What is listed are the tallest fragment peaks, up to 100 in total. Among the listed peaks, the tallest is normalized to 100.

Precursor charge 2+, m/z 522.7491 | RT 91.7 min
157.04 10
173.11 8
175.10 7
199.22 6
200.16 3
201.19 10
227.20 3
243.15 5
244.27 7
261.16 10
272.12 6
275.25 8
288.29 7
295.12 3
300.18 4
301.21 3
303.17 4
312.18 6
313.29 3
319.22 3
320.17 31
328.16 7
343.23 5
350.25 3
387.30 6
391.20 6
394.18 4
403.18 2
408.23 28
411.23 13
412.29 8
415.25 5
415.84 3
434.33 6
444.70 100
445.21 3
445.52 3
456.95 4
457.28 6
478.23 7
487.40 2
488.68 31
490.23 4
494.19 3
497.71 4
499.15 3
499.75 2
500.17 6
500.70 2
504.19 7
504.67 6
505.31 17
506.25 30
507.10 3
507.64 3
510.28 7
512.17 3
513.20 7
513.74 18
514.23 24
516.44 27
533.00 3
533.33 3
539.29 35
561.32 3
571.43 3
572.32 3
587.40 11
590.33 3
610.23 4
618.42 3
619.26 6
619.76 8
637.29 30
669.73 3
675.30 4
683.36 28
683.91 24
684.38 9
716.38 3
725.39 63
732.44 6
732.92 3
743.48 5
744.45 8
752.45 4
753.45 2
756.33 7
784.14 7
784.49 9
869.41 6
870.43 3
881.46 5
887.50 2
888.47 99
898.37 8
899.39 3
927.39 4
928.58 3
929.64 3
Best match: GVYWMFNK (secure, 99%)
Modifications: none
Theoretical neutral mass: 1043.4899 Da
Mass error: -6.0 ppm
Cleavages seen: 6 of 7
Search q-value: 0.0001
Source protein: Alternative oxidase (AB1Y20_011788, A0AB34IJH2)
Organism: Prymnesium parvum
Measured neutral mass: 1043.484 Da
Explained peaks:
b2: 157.04
y2-H2O: 243.15
y2: 261.16
b3: 320.17
y3-NH3: 391.20
y3: 408.23
y6++: 444.70
b4: 506.25
b4 isotope: 507.10
precursor-H2O++: 513.74
y4: 539.29
b5-H2O: 619.26
b5: 637.29
y5: 725.39
b6: 784.49
b7-NH3: 881.46
y6: 888.47
b7: 898.37
b7 isotope: 899.39

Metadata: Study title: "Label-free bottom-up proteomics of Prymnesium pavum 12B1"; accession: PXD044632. Sample origin: Prymnesium parvum. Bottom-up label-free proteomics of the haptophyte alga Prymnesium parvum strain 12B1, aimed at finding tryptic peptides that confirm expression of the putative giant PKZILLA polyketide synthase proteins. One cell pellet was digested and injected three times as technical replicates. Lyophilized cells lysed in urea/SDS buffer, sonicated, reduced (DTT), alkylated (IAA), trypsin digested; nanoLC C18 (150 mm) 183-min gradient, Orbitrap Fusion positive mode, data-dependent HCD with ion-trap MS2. Sample conditions: strain: 12B1; material: lyophilized cell pellet; extract: tryptic peptides (urea/SDS lysate). The protease used was trypsin. Spectra were acquired by CID fragmentation; the instrument was Orbitrap Fusion. Low-resolution MS/MS; allow 0.5 m/z on fragment masses.